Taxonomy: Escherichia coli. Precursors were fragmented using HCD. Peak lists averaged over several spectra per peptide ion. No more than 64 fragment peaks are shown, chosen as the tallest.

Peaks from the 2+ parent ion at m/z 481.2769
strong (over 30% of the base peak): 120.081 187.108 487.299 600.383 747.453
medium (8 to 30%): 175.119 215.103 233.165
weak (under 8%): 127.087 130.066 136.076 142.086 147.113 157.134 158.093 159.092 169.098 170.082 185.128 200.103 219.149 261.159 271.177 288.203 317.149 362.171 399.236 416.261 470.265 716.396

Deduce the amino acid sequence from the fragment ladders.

Precursor at m/z 481.2769 and 2+, hence neutral mass 960.539 Da.

y series from the C-terminal end, starting value H2O + H+ (19.018):
y1 175.119: +156.101 = R
y2 288.203: +113.084 = L/I
y3 416.261: +128.058 = Q
y4 487.299: +71.038 = A
y5 600.383: +113.084 = L/I
y6 747.453: +147.070 = F
Subtract the last y ion from the whole peptide (MH+): 214.09 = possibly D + V (order not shown)

For the b series, read from the N-terminus and start from a proton (1.007):
b2 215.103: +214.096 = possibly D + V (order not shown)
b3 362.171: +147.068 = F

What the steps support is <214.096>FLAQLR; they leave the rest open. Each L may be isoleucine.

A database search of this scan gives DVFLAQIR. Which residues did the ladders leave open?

Gap 214.096 -> DV (214.095)
Peptide mass: 960.539 Da (calculated).

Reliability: secure
Peak labels: y1 at 175.119; y2 at 288.203; y3 at 416.261; y4 at 487.299; y5 at 600.383; y6 at 747.453; b2 at 215.103; b3 at 362.171; y1-17 at 158.093; y2-17 at 271.177; y3-17 at 399.236; a2 at 187.108; int. LA-28 at 157.134; int. LA at 185.128; int. AQ at 200.103; int. FL-28 at 233.165; int. FL at 261.159; immonium F at 120.081